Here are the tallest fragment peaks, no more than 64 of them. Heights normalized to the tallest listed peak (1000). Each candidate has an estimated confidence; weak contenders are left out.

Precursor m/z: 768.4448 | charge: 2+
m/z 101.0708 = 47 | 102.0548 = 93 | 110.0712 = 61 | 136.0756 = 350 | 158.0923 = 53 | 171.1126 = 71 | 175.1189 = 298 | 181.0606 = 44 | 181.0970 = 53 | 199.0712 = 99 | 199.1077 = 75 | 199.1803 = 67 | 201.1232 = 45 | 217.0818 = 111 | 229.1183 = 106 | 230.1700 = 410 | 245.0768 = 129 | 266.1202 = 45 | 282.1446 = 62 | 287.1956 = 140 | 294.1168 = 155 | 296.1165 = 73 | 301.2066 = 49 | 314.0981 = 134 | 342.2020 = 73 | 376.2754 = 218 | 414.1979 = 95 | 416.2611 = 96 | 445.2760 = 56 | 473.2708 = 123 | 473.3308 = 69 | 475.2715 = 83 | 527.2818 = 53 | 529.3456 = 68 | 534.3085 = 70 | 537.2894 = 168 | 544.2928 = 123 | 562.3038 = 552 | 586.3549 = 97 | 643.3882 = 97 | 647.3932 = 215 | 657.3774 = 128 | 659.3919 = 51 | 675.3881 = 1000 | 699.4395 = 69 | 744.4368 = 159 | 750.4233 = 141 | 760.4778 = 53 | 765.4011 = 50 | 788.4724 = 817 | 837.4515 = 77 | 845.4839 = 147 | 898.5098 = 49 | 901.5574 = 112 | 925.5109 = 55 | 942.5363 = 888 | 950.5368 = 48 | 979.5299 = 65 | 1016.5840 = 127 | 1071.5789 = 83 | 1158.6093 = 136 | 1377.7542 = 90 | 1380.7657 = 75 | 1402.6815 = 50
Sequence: (tmt)-GWLLTSGTDK(tmt)
Chance of being right: 90%
Runners-up: none
Elemental formula: C64[13C]8H116N14[15N]2O20
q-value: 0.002
Source protein: WD repeat and FYVE domain-containing protein 2 (WDFY2, Q96P53)
Residues: 379-388
Species: Homo sapiens
Neutral mass: 1534.875 Da
Peak identities: y1 at 376.2754, y6 at 837.4515, y7 at 950.5368, b2 at 473.2708, b3 at 586.3549, b4 at 699.4395, a2 at 445.2760, intact tag at 230.1700

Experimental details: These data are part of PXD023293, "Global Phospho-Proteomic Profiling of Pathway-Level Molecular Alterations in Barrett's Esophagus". The sample was obtained from Homo sapiens. Recorded for this sample: material: esophageal biopsy; multiplexed: Barrett's esophagus, paired adjacent normal and non-Barrett's control biopsies. Enzyme used for proteolysis: trypsin. Note that the instrument was Q Exactive HF-X. The peak lists were processed by MaxQuant, which moves fragments of known charge to their 1+ m/z.